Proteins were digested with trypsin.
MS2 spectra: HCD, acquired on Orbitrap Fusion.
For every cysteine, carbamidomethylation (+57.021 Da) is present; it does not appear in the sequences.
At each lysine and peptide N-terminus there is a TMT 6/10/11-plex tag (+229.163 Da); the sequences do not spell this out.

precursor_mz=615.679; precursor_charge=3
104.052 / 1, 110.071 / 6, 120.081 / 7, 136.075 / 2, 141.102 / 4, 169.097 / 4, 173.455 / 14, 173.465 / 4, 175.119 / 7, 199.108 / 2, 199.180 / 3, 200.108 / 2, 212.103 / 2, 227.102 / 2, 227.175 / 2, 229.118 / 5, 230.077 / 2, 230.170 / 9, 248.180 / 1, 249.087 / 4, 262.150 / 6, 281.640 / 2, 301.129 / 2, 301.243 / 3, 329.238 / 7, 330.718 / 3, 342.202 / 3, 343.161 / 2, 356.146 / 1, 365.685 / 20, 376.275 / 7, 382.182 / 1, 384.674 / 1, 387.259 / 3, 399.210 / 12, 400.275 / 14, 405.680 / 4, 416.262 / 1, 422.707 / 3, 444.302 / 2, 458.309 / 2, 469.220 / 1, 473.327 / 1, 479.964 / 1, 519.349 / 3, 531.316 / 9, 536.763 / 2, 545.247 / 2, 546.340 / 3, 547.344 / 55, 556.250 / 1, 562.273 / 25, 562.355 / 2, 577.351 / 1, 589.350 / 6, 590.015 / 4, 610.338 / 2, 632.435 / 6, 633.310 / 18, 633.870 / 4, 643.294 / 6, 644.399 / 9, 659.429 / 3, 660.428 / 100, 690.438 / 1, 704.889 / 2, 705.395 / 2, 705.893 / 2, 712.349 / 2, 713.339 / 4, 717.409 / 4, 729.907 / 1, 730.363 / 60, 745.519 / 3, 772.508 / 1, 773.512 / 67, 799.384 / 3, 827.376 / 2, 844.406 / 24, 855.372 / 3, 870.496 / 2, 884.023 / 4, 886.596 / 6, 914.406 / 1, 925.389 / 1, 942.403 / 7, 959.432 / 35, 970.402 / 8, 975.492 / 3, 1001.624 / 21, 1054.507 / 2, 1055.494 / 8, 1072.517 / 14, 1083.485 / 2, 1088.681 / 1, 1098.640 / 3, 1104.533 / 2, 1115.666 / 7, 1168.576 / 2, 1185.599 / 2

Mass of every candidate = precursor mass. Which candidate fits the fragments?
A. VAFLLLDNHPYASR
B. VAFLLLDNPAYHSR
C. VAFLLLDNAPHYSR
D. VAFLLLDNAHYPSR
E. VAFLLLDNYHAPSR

Which one? B, VAFLLLDNPAYHSR.

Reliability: 0.99
Identified fragments: 660.43 [b4], 773.51 [b5], 730.36 [y6], 547.34 [b3], 959.43 [y8], 562.27 [y4], 844.41 [y7], 1001.62 [b7], 365.69 [y6²⁺], 633.31 [y5], 400.28 [b2], 1072.52 [y9], 399.21 [y3], 230.17 [tag ion], 1055.49 [y9-NH3], 1115.67 [b8], 120.08 [immonium F], 175.12 [y1], 329.24 [b1], 942.40 [y8-NH3], 886.60 [b6], 262.15 [y2], 632.44 [a4], 110.07 [immonium H], 229.12 [int LD], 713.34 [y6-NH3], 169.10 [int PA], 141.10 [int PA-CO], 1098.64 [b8-NH3], 745.52 [a5], 519.35 [a3], 199.18 [int LL-CO], 342.20 [int LLD], 422.71 [y7²⁺], 301.24 [a1], 1185.60 [y10], 301.13 [int YH], 136.08 [immonium Y], 227.18 [int LL], 281.64 [y4²⁺], 712.35 [y6-H2O], 545.25 [y4-NH3], 230.08 [int DN], 1168.58 [y10-NH3], 827.38 [y7-NH3], 343.16 [int LDN], 200.11 [y3²⁺], 212.10 [int NP], 536.76 [y9²⁺], 1054.51 [y9-H2O], 469.22 [int PAYH], 382.18 [y3-NH3], 556.25 [int PAYHS]